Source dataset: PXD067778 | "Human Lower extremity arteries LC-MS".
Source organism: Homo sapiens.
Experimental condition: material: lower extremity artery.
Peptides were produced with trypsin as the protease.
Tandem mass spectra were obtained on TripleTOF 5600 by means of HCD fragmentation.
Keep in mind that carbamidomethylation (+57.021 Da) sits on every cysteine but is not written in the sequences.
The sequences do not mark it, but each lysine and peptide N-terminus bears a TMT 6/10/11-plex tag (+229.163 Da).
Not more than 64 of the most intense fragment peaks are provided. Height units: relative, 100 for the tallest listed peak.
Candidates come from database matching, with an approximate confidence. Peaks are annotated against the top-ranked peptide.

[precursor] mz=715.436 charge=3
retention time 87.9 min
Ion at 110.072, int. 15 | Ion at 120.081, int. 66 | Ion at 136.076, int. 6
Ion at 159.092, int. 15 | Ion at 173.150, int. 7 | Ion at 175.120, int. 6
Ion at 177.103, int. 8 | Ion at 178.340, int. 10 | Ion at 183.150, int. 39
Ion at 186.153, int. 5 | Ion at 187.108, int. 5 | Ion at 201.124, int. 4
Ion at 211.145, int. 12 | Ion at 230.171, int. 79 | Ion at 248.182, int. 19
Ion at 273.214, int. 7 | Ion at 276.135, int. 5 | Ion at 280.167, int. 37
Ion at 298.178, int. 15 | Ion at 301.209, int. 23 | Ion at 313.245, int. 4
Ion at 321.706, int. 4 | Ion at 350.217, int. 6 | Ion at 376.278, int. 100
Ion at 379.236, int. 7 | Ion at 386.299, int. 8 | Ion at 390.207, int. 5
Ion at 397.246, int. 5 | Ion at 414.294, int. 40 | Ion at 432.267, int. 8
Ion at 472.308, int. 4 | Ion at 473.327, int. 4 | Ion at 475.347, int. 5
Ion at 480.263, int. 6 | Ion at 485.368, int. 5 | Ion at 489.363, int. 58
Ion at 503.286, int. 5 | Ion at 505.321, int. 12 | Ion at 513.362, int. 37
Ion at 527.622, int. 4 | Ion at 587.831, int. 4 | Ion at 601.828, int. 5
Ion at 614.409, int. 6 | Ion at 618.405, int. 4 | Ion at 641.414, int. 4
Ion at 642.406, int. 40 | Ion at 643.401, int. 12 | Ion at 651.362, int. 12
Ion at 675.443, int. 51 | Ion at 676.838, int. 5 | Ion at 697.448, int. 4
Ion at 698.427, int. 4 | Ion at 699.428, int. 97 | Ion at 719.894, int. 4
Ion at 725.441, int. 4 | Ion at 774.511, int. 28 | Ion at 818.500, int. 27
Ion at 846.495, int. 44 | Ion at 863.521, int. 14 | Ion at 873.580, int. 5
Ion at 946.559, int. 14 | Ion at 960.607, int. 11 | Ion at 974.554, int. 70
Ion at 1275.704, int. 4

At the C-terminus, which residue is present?
K, lysine.

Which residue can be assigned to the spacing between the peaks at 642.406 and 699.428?
They sit 57.022 apart, and that matches glycine (G) (residue mass 57.021).

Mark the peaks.
376.28: y1 | 699.43: b5 | 230.17: cleaved tag | 974.55: b7 | 120.08: immonium F | 489.36: y2 | 675.44: y3 | 846.50: b6 | 642.41: b4 | 414.29: b2 | 183.15: internal-PI-28 | 513.36: b3 | 280.17: internal-PIS-18 | 774.51: y4 | 818.50: a6 | 301.21: b1 | 159.09: immonium W | 298.18: internal-PIS | 946.56: a7 | 211.15: internal-PI | 960.61: y6 | 386.30: a2 | 273.21: a1 | 614.41: a4 | 485.37: a3 | 873.58: y5 | 397.25: internal-PISV | 276.14: internal-FQ | 187.11: internal-SV | 201.12: internal-IS

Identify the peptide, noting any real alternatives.
AIVEGFQPISVVWLK (confidence 0.99)